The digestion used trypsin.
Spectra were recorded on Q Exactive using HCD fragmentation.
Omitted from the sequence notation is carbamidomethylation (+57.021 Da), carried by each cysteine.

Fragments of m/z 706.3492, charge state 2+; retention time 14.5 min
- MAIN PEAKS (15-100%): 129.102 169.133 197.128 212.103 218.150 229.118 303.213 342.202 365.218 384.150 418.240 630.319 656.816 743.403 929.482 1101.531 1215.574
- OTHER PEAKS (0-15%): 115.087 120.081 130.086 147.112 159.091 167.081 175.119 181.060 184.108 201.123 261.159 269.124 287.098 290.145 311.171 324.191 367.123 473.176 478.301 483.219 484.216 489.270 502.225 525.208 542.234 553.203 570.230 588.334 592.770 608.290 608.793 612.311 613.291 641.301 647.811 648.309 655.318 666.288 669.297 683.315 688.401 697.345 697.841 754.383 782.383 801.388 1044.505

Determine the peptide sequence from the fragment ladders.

Precursor m/z 706.3492 at 2+ works out to 1410.684 Da neutral mass.

We read the y series from the C-terminus, starting from water plus a proton (19.018):
y1 147.112: +128.094 = K
y2 303.213: +156.101 = R
y3 418.240: +115.027 = D
y5 630.319: +212.079 = a gap that could be D + P
y6 743.403: +113.084 = L/I
y7 929.482: +186.079 = W
y8 1044.505: +115.023 = D
y9 1101.531: +57.026 = G
y10 1215.574: +114.043 = N
Remaining mass between the last y ion and MH+: 196.12 = a gap that could be P + V

With a proton (1.007) as the starting point, the b ladder from the N-terminus reads:
b2 197.128: +196.121 = a gap that could be P + V
b3 311.171: +114.043 = N
b5 483.219: +172.048 = a gap that could be D + G
b6 669.297: +186.078 = W
b7 782.383: +113.086 = L/I

So far the sequence reads [196.121 Da]NGDWL[212.079 Da]DRK, with masses in place of the unread parts. Mass does not tell L from I, so L stands for either.

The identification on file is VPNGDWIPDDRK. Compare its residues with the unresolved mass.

196.121 Da is VP, whose residues add up to 196.121.
212.079 Da is PD, whose residues add up to 212.080.
Peptide mass: 1410.689 Da (calculated).

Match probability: 0.99
Fragment annotation: 129.102: y1-H2O, 130.086: y1-NH3, 147.112: y1, 159.091: imm W, 169.133: a2, 184.108: internal PN-CO, 197.128: b2, 212.103: internal PN, 269.124: internal PNG, 287.098: internal NGD, 303.213: y2, 311.171: b3, 384.150: internal PNGD, 418.240: y3, 473.176: internal NGDW, 483.219: b5, 484.216: internal PDDR, 570.230: internal PNGDW, 608.290: y10^2, 608.793: y10^2 isotope, 612.311: y5-H2O, 613.291: y5-NH3, 630.319: y5, 641.301: a6, 647.811: y11-H2O^2, 648.309: y11-NH3^2, 656.816: y11^2, 669.297: b6, 683.315: internal PNGDWI, 697.345: p-H2O^2, 697.841: p-NH3^2, 743.403: y6, 754.383: a7, 782.383: b7, 929.482: y7, 1044.505: y8, 1101.531: y9, 1215.574: y10